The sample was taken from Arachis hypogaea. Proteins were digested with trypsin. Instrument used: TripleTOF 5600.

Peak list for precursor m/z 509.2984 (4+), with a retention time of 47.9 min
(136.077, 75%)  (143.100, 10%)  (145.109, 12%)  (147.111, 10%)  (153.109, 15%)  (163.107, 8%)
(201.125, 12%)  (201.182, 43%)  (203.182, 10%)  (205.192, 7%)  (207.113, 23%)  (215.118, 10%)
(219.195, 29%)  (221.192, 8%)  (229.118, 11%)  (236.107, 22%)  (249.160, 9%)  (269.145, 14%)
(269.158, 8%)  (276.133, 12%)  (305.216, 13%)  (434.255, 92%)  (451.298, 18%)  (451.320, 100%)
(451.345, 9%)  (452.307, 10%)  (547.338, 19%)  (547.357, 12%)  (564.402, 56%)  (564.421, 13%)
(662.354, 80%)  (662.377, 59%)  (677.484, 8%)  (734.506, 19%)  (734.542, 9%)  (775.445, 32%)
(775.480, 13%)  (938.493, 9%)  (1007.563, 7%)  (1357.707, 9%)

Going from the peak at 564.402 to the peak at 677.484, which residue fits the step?
The gap equals 113.082 and corresponds to leucine or isoleucine (L/I), which has a residue mass of 113.084.

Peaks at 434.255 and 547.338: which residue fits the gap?
The residue matching the gap of 113.083 is leucine or isoleucine (L/I), residue mass 113.084.

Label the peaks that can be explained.
451.32: y(1) +K[iTRAQ8plex] | 564.40: y(2) +L | 677.48: y(3) +L | 734.51: y(4) +G | 434.26: b(1) +[iTRAQ8plex]-E | 547.34: b(2) +I | 775.45: b(4) +DL | 1357.71: b(9) | 201.13: int. ID-CO | 229.12: int. ID | 276.13: int. FQ | 136.08: Imm-Y

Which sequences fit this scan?
[iTRAQ8plex]-EIDLYSFQGLLK[iTRAQ8plex] (confident)

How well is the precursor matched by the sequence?
The theoretical m/z is 509.2987, which gives an error of -0.7 ppm.

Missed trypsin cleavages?
Zero missed sites.

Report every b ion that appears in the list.
b1, b2, b4 and b9.

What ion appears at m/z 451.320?
Ion y(1) is the peak at m/z 451.320: the last residue (K), charge 1+.